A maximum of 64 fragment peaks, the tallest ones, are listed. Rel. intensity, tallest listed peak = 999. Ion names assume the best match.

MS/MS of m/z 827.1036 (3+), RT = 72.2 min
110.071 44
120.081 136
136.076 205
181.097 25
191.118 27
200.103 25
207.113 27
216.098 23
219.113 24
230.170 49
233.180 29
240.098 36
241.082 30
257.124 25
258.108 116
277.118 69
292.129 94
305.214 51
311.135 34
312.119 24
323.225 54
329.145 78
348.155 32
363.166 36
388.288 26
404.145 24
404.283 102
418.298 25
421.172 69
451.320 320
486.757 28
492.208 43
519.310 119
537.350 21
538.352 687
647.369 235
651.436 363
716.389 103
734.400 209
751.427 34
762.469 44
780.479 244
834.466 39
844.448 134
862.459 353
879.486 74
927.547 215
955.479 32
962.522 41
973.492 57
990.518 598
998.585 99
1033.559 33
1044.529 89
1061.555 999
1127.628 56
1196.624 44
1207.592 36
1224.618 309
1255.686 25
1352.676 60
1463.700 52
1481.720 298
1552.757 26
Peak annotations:
ion	m/z
immonium F	120.081
immonium Y	136.076
int. AF-CO	191.118
int. QA	200.103
int. QS	216.098
int. AF	219.113
int. QE-H2O	240.098
int. QQ	257.124
int. QE	258.108
int. FE	277.118
int. YQ	292.129
whole tag	305.214
int. QEA-H2O	311.135
int. QEA	329.145
int. EAF	348.155
int. QAY	363.166
b1	404.283
int. YQE	421.172
y1	451.320
int. AYQE	492.208
b2	519.310
y2	538.352
b3	647.369
y3	651.436
b4-H2O	716.389
b4	734.400
y4-H2O	762.469
y4	780.479
a5	834.466
b5-H2O	844.448
b5	862.459
y5	927.547
a6	962.522
b6-NH3	973.492
b6	990.518
y6	998.585
a7	1033.559
b7-NH3	1044.529
b7	1061.555
y7	1127.628
a8	1196.624
b8-NH3	1207.592
b8	1224.618
y8	1255.686
b9	1352.676
b10-H2O	1463.700
b10	1481.720
b11	1552.757
First choice: (+304.21)-VDQSQQAYQEAFEISK(+304.21)
Probability correct: 99%
Chemical formula: C97[13C]14H173N23[15N]4O36
Theoretical neutral mass: 2478.2888 Da
Precursor error: +0.1 ppm
Bonds covered: 15 of 15
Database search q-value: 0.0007
Source protein: 14-3-3 protein zeta/delta (Ywhaz, P63102)
Position in protein: 142-157
Organism: Rattus norvegicus
Residues the ladder does not order: none

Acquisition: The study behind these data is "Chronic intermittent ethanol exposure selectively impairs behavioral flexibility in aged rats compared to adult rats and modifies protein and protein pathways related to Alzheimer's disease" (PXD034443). Sample: Rattus norvegicus. Sample conditions: material: hippocampus; time: aged (70 weeks old at start); tmt mix: ethanol gavage and water gavage rats; fraction: 20. Digestion: trypsin. The peptides were measured on Q Exactive HF.